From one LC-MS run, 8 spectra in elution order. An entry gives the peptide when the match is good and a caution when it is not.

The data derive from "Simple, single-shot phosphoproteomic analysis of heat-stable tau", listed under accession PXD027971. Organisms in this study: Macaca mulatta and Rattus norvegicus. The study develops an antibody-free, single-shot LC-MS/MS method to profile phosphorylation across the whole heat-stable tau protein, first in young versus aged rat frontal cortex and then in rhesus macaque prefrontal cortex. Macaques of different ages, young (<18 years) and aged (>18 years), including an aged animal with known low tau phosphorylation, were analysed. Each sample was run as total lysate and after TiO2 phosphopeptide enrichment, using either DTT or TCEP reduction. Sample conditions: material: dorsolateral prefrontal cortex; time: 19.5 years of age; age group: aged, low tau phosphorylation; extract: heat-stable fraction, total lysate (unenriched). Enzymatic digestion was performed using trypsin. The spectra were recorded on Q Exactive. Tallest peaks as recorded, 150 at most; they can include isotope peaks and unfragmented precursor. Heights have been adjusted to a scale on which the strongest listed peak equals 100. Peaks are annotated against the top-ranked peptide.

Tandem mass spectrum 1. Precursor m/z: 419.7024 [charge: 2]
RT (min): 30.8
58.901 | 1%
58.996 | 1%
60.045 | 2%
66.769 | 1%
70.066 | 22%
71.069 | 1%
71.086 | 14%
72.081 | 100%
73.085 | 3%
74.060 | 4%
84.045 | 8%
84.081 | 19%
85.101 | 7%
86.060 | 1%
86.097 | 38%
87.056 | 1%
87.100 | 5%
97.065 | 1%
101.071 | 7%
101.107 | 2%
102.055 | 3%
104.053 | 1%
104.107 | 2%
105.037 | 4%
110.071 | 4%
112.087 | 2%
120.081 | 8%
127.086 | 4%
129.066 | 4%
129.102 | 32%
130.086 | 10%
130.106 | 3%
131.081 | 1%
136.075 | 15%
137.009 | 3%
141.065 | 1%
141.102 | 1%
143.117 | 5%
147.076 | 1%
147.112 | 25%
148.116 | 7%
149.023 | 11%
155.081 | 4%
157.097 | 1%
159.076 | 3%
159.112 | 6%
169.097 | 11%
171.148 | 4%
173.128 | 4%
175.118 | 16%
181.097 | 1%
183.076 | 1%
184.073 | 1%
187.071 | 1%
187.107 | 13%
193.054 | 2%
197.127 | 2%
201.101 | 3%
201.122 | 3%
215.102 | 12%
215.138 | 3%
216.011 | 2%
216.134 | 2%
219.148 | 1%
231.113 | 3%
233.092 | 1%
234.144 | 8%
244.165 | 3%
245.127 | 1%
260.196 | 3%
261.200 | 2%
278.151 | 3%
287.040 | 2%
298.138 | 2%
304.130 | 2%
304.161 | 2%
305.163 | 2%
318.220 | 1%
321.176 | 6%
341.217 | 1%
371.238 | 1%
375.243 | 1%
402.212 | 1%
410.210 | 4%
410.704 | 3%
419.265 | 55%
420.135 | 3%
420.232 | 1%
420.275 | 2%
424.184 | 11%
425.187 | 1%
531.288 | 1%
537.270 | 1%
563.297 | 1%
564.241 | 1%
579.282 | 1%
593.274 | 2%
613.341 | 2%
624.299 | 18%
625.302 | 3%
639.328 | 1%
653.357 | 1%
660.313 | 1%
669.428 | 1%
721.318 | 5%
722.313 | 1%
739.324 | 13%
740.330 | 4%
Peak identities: 147.11 -> y1 +K, 234.14 -> y2 +S, 321.18 -> y3 +S, 424.18 -> y4 +C, 537.27 -> y5 +L, 624.30 -> y6 +S, 739.32 -> y7 +D, 215.10 -> b2 +VD, 129.10 -> y1-H2O, 130.09 -> y1-NH3, 216.13 -> y2-H2O, 721.32 -> y7-H2O, 187.11 -> a2, 173.13 -> SL-CO internal, 201.12 -> SL internal, 304.13 -> SLC internal, 60.05 -> Imm-S, 72.08 -> Imm-V, 84.08 -> Imm-K-NH3, 86.10 -> Imm-L/I, 101.11 -> Imm-K, 73.09 -> Imm-V isotope, 87.10 -> Imm-L/I isotope, 130.11 -> y1-H2O isotope, 148.12 -> y1 isotope, 425.19 -> y4 isotope, 625.30 -> y6 isotope, 740.33 -> y7 isotope
Candidates:
  VDSLCSSK (99%)
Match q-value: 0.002

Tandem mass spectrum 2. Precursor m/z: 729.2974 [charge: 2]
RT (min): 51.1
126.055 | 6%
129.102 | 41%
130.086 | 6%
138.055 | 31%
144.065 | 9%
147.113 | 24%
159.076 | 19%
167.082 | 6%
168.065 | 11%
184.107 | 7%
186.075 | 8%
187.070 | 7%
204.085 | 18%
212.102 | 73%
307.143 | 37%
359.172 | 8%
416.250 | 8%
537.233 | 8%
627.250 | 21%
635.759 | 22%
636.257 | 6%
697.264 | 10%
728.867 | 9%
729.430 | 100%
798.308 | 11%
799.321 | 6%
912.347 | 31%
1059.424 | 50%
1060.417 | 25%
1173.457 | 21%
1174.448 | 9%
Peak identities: 147.11 -> y1 +K, 307.14 -> y2 +C(cam), 537.23 -> y4 +TE, 697.26 -> y5 +C(cam), 798.31 -> y6 +T, 912.35 -> y7 +N, 1059.42 -> y8 +F, 1173.46 -> y9 +N, 635.76 -> y10++ +P, 187.07 -> b2 +DA, 129.10 -> y1-H2O, 130.09 -> y1-NH3, 627.25 -> y10-NH3++, 159.08 -> a2, 184.11 -> PN-CO internal, 212.10 -> PN internal, 359.17 -> PNF internal, 636.26 -> y10++ isotope
Candidates:
  DAPNFNTC(cam)TEC(cam)K with an M+1 precursor (99%)
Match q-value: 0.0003

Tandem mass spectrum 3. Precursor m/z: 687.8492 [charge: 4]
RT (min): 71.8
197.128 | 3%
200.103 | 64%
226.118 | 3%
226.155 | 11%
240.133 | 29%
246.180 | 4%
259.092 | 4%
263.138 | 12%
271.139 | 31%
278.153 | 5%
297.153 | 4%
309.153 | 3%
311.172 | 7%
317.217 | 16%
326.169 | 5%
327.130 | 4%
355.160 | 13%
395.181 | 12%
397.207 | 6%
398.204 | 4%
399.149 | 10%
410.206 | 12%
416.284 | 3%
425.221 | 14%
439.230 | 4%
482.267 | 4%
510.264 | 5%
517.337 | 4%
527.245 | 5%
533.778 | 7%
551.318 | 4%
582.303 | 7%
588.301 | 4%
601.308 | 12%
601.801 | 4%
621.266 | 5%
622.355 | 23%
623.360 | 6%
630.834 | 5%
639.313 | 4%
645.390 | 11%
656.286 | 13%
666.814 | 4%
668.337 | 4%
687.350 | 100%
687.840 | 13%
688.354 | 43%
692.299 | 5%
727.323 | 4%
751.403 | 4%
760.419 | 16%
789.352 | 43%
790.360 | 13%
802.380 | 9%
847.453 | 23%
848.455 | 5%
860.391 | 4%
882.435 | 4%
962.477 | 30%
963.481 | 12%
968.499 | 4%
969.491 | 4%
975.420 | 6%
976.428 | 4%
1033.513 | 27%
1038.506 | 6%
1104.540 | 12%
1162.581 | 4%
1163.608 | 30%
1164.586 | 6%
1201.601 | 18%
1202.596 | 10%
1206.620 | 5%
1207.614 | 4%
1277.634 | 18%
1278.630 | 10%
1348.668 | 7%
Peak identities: 246.18 -> y2 +VK, 317.22 -> y3 +A, 416.28 -> y4 +V, 517.34 -> y5 +T, 645.39 -> y6 +Q, 760.42 -> y7 +D, 847.45 -> y8 +S, 962.48 -> y9 +N(deam), 1033.51 -> y10 +A, 1104.54 -> y11 +A, 1201.60 -> y12 +P, 601.31 -> y12++, 200.10 -> b2 +AQ, 271.14 -> b3 +A, 439.23 -> b5 +PA, 510.26 -> b6 +A, 668.34 -> b8 +SA, 197.13 -> PV internal, 226.16 -> PK internal, 240.13 -> APA internal, 259.09 -> EE internal, 297.15 -> QAP internal, 311.17 -> APAA internal, 326.17 -> PVE internal, 355.16 -> PAAN(deam) internal, 397.21 -> PVEA internal, 398.20 -> PAASA internal, 527.25 -> PAASAE internal, 551.32 -> PKPVE internal, 622.36 -> PKPVEA internal, 623.36 -> PKPVEA internal isotope, 848.46 -> y8 isotope, 963.48 -> y9 isotope, 1202.60 -> y12 isotope
Candidates:
  AQAPAASAEEPKPVEAPAAN(deam)SDQTVAVK (99%)
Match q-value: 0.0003

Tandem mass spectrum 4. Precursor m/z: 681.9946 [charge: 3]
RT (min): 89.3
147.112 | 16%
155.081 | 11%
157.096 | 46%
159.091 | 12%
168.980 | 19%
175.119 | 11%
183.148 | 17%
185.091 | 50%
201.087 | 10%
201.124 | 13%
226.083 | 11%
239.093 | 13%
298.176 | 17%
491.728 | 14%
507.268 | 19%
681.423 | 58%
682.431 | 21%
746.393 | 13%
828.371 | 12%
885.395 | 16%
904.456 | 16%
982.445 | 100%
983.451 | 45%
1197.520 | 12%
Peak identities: 147.11 -> y1 +K, 828.37 -> y6, 885.40 -> y7 +G, 982.45 -> y8 +P, 491.73 -> y8++, 185.09 -> b2 +SP, 298.18 -> b3 +L, 157.10 -> a2, 155.08 -> PG internal, 983.45 -> y8 isotope
Candidates:
  SPLPSHARSQ(deam)PGLC(cam)NMYK (80%)
  SPLPSHARSQPGLC(cam)NMYK with an M+1 precursor (10%)
The 1 Da shift has two readings: isotope or deamidation.

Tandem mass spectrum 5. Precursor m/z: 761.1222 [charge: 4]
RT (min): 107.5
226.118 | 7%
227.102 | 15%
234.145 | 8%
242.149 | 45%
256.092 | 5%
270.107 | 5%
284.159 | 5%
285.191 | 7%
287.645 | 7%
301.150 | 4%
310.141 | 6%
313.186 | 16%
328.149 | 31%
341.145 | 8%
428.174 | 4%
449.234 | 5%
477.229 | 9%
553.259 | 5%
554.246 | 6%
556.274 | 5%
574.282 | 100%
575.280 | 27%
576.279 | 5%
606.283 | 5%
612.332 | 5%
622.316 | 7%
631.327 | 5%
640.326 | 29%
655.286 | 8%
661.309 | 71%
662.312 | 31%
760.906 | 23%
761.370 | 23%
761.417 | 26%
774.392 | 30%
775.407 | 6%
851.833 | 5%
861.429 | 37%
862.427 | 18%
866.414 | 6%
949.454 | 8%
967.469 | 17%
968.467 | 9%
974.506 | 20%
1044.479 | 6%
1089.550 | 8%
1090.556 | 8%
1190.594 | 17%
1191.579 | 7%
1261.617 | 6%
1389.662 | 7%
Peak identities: 234.15 -> y2 +SK, 477.23 -> y5 +GGE, 574.28 -> y6 +P, 287.65 -> y6++, 661.31 -> y7 +S, 774.39 -> y8 +L, 861.43 -> y9 +S, 974.51 -> y10 +L, 1089.55 -> y11 +D, 1190.59 -> y12 +T, 1261.62 -> y13 +A, 631.33 -> y13++, 1389.66 -> y14 +Q, 242.15 -> b3 +AGL, 313.19 -> b4 +A, 640.33 -> b7 +PET, 866.41 -> b9 +PE, 967.47 -> b10 +T, 556.27 -> y6-H2O, 622.32 -> b7-H2O, 949.45 -> b10-H2O, 285.19 -> a4, 612.33 -> a7, 226.12 -> PAG internal, 227.10 -> PE internal, 301.15 -> TAQ internal, 310.14 -> PET-H2O internal, 328.15 -> PET internal, 341.15 -> PGGE internal, 428.17 -> PGGES internal, 553.26 -> PETPAG internal, 554.25 -> PETPE internal, 655.29 -> PETPET internal, 575.28 -> y6 isotope, 576.28 -> y6 2nd isotope, 662.31 -> y7 isotope, 862.43 -> y9 isotope, 968.47 -> b10 isotope, 1090.56 -> y11 isotope
Candidates:
  AGLAPETPETPAGASETAQATDLSLSPGGESK with an M+1 precursor (99%)
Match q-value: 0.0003

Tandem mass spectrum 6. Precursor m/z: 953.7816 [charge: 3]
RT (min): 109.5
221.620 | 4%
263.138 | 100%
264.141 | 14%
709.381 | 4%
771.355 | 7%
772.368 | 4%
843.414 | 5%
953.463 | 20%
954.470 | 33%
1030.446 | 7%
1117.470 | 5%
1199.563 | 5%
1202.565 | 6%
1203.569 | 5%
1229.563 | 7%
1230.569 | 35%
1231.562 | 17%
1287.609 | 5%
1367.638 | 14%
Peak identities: 263.14 -> y2 +PF, 843.41 -> y8, 1287.61 -> y13, 771.36 -> b7, 1030.45 -> b10 +GSD, 1117.47 -> b11 +S, 1230.57 -> b12 +L, 1202.57 -> a12, 264.14 -> y2 isotope, 1203.57 -> a12 isotope, 1231.56 -> b12 isotope
Candidates:
  VVGDREN(deam)GSDSLPSSAGSGDKPLSDPAPF (80%)

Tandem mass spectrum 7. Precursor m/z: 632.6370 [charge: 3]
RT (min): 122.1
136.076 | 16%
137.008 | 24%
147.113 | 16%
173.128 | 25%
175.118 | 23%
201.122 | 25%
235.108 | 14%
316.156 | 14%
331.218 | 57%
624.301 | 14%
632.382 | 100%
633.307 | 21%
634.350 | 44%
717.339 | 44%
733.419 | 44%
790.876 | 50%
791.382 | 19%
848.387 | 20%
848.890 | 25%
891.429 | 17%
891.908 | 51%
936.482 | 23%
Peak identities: 175.12 -> y1 +R, 331.22 -> y2 +R, 717.34 -> y13++, 790.88 -> y14++ +F, 848.39 -> y15++ +D, 891.91 -> y16++ +S, 201.12 -> b2 +IS, 173.13 -> a2, 791.38 -> y14++ isotope, 848.89 -> y15++ isotope
Candidates:
  ISDFGQ(deam)MASGLNIDDRR (70%)
  ISDFGQMASGLN(deam)IDDRR (15%)
Positional isomers that this scan does not fully resolve.

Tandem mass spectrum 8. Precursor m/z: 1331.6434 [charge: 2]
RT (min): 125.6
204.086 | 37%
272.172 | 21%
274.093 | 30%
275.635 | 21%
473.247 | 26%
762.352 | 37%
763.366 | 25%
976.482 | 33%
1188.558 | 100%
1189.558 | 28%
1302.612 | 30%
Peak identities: 272.17 -> y2 +PR, 473.25 -> y4 +SN, 762.35 -> y7 +SAM, 976.48 -> y9 +TL, 1188.56 -> y11 +PD, 1302.61 -> y12 +N, 1189.56 -> y11 isotope
Candidates:
  QQLPTFLQQM(ox)QNPDTLSAMSNPR with an M+1 precursor (75%)
  QQLP(ox)TFLQQMQNPDTLSAMSNPR with an M+1 precursor (10%)
Positional isomers that this scan does not fully resolve.